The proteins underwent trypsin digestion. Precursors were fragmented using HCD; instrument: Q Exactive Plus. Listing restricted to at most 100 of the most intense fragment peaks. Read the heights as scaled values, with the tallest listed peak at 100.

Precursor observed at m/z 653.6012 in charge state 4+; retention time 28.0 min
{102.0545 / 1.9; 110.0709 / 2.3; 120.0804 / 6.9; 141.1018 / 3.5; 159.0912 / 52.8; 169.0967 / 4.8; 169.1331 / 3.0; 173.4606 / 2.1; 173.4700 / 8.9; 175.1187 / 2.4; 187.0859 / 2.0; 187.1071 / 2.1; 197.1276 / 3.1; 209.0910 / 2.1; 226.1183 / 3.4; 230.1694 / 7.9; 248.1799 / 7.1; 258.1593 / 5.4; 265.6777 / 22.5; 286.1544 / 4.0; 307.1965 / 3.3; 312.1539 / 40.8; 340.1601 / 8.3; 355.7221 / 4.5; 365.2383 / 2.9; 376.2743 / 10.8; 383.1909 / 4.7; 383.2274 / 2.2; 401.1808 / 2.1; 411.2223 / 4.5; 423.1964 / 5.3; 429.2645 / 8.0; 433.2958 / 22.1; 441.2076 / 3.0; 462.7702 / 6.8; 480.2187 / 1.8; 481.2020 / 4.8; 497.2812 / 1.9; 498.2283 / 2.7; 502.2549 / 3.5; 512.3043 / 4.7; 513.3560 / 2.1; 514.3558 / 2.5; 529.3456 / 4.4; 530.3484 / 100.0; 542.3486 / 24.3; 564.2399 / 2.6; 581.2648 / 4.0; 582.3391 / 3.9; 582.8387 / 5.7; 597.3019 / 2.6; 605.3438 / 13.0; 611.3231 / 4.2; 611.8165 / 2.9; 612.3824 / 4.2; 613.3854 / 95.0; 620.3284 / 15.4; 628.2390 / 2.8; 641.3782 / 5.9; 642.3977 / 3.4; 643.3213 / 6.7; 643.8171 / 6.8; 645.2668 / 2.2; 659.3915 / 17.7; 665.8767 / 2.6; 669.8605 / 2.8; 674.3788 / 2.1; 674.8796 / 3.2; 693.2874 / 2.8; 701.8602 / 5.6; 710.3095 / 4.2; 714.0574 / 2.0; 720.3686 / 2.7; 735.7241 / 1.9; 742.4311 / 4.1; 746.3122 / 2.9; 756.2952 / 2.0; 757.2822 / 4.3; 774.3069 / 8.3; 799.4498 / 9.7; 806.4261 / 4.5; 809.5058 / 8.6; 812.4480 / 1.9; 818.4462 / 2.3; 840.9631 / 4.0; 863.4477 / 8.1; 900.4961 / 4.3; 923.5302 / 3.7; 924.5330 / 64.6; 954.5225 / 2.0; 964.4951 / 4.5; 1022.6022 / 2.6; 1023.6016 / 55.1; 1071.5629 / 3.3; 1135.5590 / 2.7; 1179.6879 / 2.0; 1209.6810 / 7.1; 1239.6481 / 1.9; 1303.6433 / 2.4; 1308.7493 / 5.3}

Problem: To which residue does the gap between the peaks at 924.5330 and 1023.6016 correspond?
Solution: gap=99.0686; residue=valine (V); residue mass=99.0684

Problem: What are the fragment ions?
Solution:
mz,ion
102.0545,imm(E)
141.1018,AP-CO internal
159.0912,imm(W)
169.0967,AP internal
169.1331,PV-CO internal
197.1276,PV internal
226.1183,PAG internal
230.1694,whole tag
258.1593,VW-CO internal
265.6777,y3++
286.1544,VW internal
312.1539,PVD internal
340.1601,PAGN internal
376.2743,y1
383.1909,APVD internal
401.1808,DVW internal
411.2223,PVDV internal
429.2645,b3
433.2958,y2
441.2076,PAGNT internal
498.2283,PAGNTG internal
514.3558,a4
530.3484,y3
542.3486,b4
597.3019,PVDVW internal
613.3854,b5
641.3782,y4-H2O
643.3213,y11-H2O++
643.8171,y11-NH3++
659.3915,y4
669.8605,y12-CH4SO++
701.8602,y12++
742.4311,y5-CH4SO
799.4498,y6-CH4SO
806.4261,y5
809.5058,b7
863.4477,y6
900.4961,y7-CH4SO
924.5330,b8
964.4951,y7
1023.6016,b9
1071.5629,y9-CH4SO
1135.5590,y9
1209.6810,b10
1239.6481,y11-CH4SO
1303.6433,y11
1308.7493,b11

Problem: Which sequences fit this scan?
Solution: [TMT6plex]-AGAIAPVDVWVPAGNTGM[Oxidation]EPGK[TMT6plex]
Match probability: 99%

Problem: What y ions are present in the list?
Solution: y1, y2, y3, y4, y5, y6, y7, y9, y11 and y12.

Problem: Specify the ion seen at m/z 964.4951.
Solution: The peak at m/z 964.4951 belongs to y7, i.e. the last 7 residues (TGMEPGK), charge 1+.

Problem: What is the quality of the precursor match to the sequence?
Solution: Error -4.8 ppm vs. calculated m/z 653.6043.